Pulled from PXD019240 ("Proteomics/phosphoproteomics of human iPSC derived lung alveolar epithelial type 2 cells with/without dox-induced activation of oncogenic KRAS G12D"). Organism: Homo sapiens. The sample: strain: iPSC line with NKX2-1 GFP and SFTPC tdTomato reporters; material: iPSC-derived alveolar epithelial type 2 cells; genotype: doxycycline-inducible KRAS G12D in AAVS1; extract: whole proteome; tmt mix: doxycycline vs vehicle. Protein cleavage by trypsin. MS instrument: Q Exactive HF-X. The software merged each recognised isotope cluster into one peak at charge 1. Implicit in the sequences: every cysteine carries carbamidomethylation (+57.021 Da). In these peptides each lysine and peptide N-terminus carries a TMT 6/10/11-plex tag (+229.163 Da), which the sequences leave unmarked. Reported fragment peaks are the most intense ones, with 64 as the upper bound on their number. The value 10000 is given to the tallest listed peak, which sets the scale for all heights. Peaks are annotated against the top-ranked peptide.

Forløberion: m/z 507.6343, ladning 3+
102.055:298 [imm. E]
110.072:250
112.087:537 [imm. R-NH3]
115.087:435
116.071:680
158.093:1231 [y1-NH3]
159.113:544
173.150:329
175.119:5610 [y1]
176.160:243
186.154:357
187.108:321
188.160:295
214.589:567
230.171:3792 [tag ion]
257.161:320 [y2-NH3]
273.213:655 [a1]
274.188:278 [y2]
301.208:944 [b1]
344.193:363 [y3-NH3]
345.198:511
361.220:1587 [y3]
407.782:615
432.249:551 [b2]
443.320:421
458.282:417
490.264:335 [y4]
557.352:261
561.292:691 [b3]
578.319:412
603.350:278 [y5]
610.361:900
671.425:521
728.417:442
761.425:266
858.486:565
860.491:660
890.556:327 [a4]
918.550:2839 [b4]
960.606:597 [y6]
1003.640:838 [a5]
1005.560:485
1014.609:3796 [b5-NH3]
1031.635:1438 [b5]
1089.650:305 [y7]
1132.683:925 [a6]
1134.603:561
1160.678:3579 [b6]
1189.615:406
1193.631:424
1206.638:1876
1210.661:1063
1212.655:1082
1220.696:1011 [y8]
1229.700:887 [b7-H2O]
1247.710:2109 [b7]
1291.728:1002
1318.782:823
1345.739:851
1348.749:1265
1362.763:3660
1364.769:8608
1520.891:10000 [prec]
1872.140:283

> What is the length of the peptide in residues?
Number of residues: 9.

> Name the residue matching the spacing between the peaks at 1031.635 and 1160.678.
The separation is 129.043, consistent with glutamate (E) at residue mass 129.043.

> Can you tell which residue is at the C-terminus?
That is arginine (R).

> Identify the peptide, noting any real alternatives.
* AMEKLESVR (confidence 0.99)

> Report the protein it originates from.
Structural maintenance of chromosomes protein 1A (SMC1A, Q14683), residues 1027 to 1035.

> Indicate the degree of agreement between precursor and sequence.
The calculated m/z is 507.6339, so the error is +0.8 ppm.